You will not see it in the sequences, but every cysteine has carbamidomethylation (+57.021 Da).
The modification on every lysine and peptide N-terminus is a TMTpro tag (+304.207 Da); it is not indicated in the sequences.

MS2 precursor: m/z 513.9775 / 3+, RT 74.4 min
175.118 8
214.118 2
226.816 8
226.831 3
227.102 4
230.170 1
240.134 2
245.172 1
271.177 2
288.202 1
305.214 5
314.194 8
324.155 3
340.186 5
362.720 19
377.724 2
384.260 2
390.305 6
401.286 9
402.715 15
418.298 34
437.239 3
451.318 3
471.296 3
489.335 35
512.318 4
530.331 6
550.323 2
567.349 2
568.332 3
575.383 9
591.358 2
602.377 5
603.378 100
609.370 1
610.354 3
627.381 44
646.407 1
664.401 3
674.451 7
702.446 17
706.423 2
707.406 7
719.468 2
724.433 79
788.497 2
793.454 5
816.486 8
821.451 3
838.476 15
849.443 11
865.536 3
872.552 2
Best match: LANVNPPELLR
Confidence: very strong
Modifications: only the fixed ones
Calculated mass: 1538.9105 Da
Mass error: +0.1 ppm
Observed mass: 1538.911 Da
Fragment matches: 175.118 y1 | 288.202 y2 | 401.286 y3 | 530.331 y4 | 627.381 y5 | 314.194 y5^2+ | 724.433 y6 | 362.720 y6^2+ | 838.476 y7 | 418.298 b1 | 489.335 b2 | 603.378 b3 | 702.446 b4 | 816.486 b5 | 271.177 y2-NH3 | 384.260 y3-NH3 | 512.318 y4-H2O | 609.370 y5-H2O | 610.354 y5-NH3 | 706.423 y6-H2O | 707.406 y6-NH3 | 821.451 y7-NH3 | 390.305 a1 | 575.383 a3 | 674.451 a4 | 788.497 a5 | 214.118 internal NV | 227.102 internal PE | 324.155 internal PPE | 340.186 internal PEL | 437.239 internal PPEL | 550.323 internal PPELL | 305.214 intact tag

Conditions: Protein digestion was performed with trypsin. Spectra from Orbitrap Fusion Lumos.